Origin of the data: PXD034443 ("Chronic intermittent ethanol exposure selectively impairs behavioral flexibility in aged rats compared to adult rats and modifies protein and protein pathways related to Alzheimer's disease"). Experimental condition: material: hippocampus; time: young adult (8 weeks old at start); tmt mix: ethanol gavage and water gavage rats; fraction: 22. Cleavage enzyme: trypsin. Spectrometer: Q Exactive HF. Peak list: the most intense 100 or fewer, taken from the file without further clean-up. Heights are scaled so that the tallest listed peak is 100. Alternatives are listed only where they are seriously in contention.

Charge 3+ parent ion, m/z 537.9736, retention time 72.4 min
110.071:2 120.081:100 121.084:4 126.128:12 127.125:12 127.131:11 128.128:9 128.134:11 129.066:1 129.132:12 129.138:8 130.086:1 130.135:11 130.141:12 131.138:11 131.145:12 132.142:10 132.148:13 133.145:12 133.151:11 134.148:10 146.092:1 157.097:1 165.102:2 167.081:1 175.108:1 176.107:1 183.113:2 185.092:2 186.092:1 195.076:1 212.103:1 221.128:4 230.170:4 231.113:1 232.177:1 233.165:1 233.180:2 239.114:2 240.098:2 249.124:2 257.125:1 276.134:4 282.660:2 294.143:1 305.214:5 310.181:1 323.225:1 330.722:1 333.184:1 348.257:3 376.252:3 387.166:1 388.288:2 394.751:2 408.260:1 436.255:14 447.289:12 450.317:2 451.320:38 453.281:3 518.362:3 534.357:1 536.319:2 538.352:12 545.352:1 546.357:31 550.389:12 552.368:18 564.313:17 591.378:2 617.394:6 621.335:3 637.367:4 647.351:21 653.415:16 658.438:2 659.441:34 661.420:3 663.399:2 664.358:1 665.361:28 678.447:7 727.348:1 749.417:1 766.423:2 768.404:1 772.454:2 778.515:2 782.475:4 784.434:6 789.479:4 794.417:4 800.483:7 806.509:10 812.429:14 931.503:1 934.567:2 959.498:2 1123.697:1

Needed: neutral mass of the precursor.
From (m/z − 1.00728) × 3 we get 1610.899 Da.

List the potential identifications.
1) [+304.2071]-MQTFFTTK[+304.2071] (99%)

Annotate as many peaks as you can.
451.320: y1; 552.368: y2; 653.415: y3; 800.483: y4; 436.255: b1; 564.313: b2; 665.361: b3; 812.429: b4; 959.498: b5; 534.357: y2-H2O; 782.475: y4-H2O; 647.351: b3-H2O; 794.417: b4-H2O; 408.260: a1; 536.319: a2; 637.367: a3; 784.434: a4; 931.503: a5; 221.128: int(TF-CO); 231.113: int(TF-H2O); 249.124: int(TF); 120.081: imm(F); 305.214: whole tag; 126.128: reporter ion; 127.125: reporter ion; 127.131: reporter ion; 128.128: reporter ion; 128.134: reporter ion; 129.132: reporter ion; 129.138: reporter ion; 130.135: reporter ion; 130.141: reporter ion; 131.138: reporter ion; 131.145: reporter ion; 132.142: reporter ion; 132.148: reporter ion; 133.145: reporter ion; 133.151: reporter ion; 134.148: reporter ion; 121.084: imm(F) iso1

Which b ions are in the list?
b1, b2, b3, b4 and b5.

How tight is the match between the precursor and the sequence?
That is an error of +0.1 ppm, since the calculated m/z is 537.9735.